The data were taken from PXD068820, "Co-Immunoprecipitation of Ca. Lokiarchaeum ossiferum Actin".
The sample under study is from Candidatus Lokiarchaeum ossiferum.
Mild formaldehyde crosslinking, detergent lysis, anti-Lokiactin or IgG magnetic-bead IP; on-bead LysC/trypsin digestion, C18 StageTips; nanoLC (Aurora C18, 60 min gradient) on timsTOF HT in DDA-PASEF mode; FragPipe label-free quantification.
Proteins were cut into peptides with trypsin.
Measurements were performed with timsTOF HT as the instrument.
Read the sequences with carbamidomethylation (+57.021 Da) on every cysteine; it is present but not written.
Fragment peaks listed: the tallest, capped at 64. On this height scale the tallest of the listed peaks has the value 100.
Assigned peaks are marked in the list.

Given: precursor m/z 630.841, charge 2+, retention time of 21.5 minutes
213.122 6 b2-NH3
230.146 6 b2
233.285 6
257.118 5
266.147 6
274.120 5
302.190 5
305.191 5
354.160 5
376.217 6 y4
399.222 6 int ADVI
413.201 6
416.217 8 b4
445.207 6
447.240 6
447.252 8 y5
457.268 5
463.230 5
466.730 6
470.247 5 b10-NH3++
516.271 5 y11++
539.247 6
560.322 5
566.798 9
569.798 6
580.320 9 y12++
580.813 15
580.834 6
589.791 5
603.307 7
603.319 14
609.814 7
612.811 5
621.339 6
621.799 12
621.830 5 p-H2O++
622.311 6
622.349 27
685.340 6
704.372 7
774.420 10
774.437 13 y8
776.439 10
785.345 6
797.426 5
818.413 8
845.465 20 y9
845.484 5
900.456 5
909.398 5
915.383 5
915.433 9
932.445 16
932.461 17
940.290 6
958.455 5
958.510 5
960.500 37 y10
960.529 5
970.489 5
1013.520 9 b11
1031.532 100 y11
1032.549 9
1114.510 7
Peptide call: TKADADVIAAGTK (near certain, 99%)
Share of listed intensity explained: 40%; Bonds covered: 8 of 12; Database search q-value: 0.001; Source protein: Glyoxylate reductase (NEF87_002044, A0ABY6HQJ2); Measured neutral mass: 1259.667 Da